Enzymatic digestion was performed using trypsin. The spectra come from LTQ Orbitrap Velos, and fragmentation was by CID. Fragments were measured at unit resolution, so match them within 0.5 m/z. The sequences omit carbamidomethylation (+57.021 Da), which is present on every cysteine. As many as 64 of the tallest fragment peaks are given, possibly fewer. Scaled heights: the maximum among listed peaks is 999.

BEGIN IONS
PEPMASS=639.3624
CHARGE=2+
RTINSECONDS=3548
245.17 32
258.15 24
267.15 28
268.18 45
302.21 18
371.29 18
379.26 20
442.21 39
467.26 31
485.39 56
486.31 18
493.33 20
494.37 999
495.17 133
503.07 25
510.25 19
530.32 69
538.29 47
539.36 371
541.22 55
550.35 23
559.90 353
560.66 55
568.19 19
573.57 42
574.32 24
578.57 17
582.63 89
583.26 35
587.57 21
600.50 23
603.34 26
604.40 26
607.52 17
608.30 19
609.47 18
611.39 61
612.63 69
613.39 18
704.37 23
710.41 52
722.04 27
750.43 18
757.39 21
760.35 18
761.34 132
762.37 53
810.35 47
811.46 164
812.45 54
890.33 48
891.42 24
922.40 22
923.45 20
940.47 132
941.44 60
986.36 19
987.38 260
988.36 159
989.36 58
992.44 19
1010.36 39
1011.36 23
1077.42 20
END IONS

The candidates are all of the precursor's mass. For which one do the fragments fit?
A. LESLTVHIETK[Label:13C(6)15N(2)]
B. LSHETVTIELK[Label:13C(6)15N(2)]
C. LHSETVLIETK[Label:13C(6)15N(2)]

LSHETVTIELK[Label:13C(6)15N(2)], labeled B.

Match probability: 0.99
Assignments: 539.36 [y9^2+], 811.46 [y7], 940.47 [y8], 582.63 [y10^2+], 611.39 [y5], 941.44 [y8 isotope], 812.45 [y7 isotope], 710.41 [y6], 268.18 [y2], 1010.36 [b9], 467.26 [b4], 550.35 [b5-H2O], 1011.36 [b9 isotope], 922.40 [y8-H2O], 992.44 [b9-H2O]